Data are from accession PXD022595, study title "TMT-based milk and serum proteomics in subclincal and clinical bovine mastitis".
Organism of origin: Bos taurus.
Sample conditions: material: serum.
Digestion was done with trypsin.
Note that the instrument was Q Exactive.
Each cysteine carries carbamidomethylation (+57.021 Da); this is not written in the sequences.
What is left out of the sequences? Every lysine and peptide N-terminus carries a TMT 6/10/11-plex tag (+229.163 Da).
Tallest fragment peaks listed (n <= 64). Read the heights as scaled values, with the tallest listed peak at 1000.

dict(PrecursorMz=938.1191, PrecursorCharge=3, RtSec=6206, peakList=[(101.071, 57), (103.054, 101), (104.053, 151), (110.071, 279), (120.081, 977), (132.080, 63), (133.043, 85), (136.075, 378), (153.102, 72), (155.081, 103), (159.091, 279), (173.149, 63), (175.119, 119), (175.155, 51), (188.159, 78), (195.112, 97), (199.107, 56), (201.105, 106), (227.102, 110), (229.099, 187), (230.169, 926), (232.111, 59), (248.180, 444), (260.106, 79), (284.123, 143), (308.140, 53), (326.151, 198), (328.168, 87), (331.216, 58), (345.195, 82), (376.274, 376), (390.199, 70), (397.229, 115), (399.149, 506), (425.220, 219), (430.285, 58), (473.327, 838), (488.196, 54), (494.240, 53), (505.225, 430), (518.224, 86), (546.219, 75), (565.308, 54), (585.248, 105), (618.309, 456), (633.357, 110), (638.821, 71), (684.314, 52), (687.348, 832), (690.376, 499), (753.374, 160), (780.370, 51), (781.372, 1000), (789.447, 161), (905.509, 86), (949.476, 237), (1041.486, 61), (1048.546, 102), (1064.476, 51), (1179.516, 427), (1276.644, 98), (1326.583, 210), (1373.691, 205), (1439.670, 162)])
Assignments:
- y1, 376.274
- y2, 473.327
- y3, 633.357
- y4, 690.376
- y5, 789.447
- y6, 949.476
- y7, 1048.546
- y9, 1276.644
- y9 2+, 638.821
- y10, 1373.691
- y10 2+, 687.348
- b1, 390.199
- b2, 505.225
- b3, 618.309
- b4, 781.372
- b8, 1179.516
- b9, 1326.583
- b10, 1439.670
- a4, 753.374
- int PG, 155.081
- int PP, 195.112
- int PM-CO, 201.105
- int PM, 229.099
- int VC-CO, 232.111
- int VC, 260.106
- int PGE, 284.123
- int PPM, 326.151
- int PMV, 328.168
- int PGED, 399.149
- int PPMV, 425.220
- int PMVC, 488.196
- int PGEDF, 546.219
- int PPMVC, 585.248
- int PPMVCV, 684.314
- imm(M), 104.053
- imm(F), 120.081
- imm(C(cam)), 133.043
- imm(Y), 136.075
- cleaved tag, 230.169
Best candidate: CDLYPGEDFLPPMVCVGCPK
Confidence: firm, 99%
Close rivals: none
Molecular formula: C119[13C]8H196N26[15N]2O35S4; Calculated mass: 2811.3510 Da; Error: -5.5 ppm; Bond coverage: 15 of 19; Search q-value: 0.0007; Protein: Kininogen-2 (KNG2, P01045); Taxon: Bos taurus; Precursor neutral mass: 2811.335 Da